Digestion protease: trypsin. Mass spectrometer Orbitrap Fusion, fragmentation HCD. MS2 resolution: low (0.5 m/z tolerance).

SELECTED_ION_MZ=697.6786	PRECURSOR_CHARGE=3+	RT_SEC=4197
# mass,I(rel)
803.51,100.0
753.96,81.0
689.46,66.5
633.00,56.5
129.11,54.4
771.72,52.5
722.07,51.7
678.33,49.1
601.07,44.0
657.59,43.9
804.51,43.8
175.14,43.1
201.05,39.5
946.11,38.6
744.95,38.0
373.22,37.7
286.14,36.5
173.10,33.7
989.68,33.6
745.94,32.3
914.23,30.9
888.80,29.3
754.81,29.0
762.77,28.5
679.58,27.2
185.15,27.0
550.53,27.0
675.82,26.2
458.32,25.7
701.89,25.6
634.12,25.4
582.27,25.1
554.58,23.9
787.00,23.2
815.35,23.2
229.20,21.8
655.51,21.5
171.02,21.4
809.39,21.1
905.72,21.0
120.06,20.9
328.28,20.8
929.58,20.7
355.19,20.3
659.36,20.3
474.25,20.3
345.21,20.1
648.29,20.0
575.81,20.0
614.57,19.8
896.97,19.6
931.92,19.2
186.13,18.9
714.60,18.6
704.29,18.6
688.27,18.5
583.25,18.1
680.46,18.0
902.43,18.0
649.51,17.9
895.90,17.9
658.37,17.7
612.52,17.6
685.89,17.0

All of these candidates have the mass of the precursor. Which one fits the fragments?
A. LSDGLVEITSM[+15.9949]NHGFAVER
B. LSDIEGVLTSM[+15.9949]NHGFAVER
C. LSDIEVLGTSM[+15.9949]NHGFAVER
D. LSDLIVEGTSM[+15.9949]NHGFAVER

A
Matched b and y ions: 17 for A, 14 for B, 13 for C and 12 for D.

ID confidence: very high, 99%
Peak labels:
y1 175.14
y4 474.25
y6 678.33
y7 815.35
y8 929.58
y11²⁺ 633.00
y12²⁺ 689.46
y13²⁺ 753.96
y14²⁺ 803.51
y16²⁺ 888.80
y17²⁺ 946.11
y18²⁺ 989.68
b2 201.05
b4 373.22
b4-H2O 355.19
a2 173.10
a4 345.21
y10²⁺ or b11²⁺ 582.27
b15²⁺ or b8-H2O 809.39
imm. F 120.06